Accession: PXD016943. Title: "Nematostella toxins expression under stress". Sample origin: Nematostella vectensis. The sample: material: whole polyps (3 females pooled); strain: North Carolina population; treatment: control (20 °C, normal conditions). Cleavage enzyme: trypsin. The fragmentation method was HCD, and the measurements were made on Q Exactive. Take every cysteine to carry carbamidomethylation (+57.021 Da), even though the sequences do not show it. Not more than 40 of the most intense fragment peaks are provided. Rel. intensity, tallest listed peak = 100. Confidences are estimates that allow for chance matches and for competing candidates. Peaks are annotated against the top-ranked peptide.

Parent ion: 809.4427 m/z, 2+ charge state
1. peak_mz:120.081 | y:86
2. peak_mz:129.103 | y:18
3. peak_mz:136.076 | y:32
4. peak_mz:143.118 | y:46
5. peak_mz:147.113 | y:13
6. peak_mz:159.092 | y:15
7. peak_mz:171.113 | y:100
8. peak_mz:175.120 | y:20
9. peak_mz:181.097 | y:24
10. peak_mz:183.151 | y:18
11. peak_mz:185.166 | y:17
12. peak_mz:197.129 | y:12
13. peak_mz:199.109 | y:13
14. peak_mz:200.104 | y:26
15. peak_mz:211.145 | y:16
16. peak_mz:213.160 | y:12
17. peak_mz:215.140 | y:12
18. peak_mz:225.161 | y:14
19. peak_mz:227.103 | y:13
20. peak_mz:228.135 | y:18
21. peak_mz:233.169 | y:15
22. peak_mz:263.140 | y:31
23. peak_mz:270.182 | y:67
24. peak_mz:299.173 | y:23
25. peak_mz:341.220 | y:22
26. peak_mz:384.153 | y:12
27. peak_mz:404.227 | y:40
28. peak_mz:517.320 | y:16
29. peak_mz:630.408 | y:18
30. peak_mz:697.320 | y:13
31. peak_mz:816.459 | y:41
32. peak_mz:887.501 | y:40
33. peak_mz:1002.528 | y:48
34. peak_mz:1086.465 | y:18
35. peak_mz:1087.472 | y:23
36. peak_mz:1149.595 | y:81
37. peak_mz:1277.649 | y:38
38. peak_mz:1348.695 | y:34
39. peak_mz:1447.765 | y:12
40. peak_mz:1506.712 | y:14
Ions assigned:
y1	175.120
y3	404.227
y7	816.459
y8	887.501
y9	1002.528
y10	1149.595
y11	1277.649
y12	1348.695
y13	1447.765
b2	171.113
b3	270.182
b4	341.220
a2	143.118
int IT-H2O	197.129
int AQ	200.104
int IT	215.140
int VAQ	299.173
immonium F	120.081
Proposed peptide: AVVAQFDAGELITQR (prob. 0.99)
Mods: none | Elemental formula: C71H116N20O23 | Intensity explained: 66% | Bonds covered: 9 of 14 | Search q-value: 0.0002 | Precursor neutral mass: 1616.871 Da | Stretches of unproven order: A1-V2, G9-I12, T13-Q14